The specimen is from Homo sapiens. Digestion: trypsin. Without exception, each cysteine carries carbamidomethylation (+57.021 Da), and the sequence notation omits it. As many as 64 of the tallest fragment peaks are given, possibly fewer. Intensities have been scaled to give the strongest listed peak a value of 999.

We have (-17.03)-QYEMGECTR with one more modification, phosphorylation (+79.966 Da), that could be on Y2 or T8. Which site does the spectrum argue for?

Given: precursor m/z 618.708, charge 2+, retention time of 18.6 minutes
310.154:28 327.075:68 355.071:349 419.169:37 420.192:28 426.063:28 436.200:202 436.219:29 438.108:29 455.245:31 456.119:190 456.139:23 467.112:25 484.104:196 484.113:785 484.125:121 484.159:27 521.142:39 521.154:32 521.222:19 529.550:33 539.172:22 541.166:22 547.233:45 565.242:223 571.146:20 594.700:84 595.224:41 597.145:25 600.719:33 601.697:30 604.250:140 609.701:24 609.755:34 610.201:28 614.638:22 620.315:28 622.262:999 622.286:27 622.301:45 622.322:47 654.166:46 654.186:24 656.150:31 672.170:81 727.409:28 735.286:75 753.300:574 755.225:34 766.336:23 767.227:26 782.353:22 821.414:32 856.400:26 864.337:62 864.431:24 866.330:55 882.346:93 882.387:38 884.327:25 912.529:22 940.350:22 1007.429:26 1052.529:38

It is on Y2, making the peptide (-17.03)-QY(+79.97)EMGECTR. b3 at 484.113, y5 at 622.262 and y6 at 753.300 can be matched with the modification on Y2, but not with it on T8.

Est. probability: 99%
Identified fragments: {"327.075": "a2", "355.071": "b2", "419.169": "y3-NH3", "436.200": "y3", "456.119": "a3", "484.113": "b3", "547.233": "y4-H2O", "565.242": "y4", "597.145": "b4-H2O", "604.250": "y5-H2O", "609.701": "precursor-H2O++", "610.201": "precursor-NH3++", "622.262": "y5", "654.166": "b5-H2O", "672.170": "b5", "735.286": "y6-H2O", "753.300": "y6", "864.337": "y7-H2O", "882.346": "y7"}